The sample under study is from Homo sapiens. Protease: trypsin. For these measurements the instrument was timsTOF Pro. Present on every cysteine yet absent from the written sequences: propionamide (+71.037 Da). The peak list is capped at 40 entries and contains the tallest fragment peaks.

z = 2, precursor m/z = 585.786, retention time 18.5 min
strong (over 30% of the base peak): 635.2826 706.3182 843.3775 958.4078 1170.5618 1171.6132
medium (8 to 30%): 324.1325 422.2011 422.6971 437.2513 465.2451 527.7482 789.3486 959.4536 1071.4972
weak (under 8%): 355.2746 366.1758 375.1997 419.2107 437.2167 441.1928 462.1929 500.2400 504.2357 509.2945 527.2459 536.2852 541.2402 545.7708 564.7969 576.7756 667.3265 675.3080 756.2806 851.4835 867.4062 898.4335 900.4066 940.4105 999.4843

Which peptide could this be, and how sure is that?
VLDHAMEAER 99%

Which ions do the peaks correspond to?
int(DHA)	324.1325
int(LDH)	366.1758
y3	375.1997
int(LDHA)	437.2167
a4	437.2513
b4	465.2451
y4	504.2357
y9-H2O²⁺	527.2459
b5	536.2852
precursor-H2O²⁺	576.7756
y5	635.2826
b6	667.3265
y6	706.3182
y7	843.3775
b8	867.4062
y8-H2O	940.4105
y8	958.4078
y9	1071.4972
precursor	1170.5618

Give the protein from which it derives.
Spectrin beta chain, non-erythrocytic 2 (SPTBN2, O15020), residues 296 to 305.

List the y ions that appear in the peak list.
y3, y4, y5, y6, y7, y8 and y9.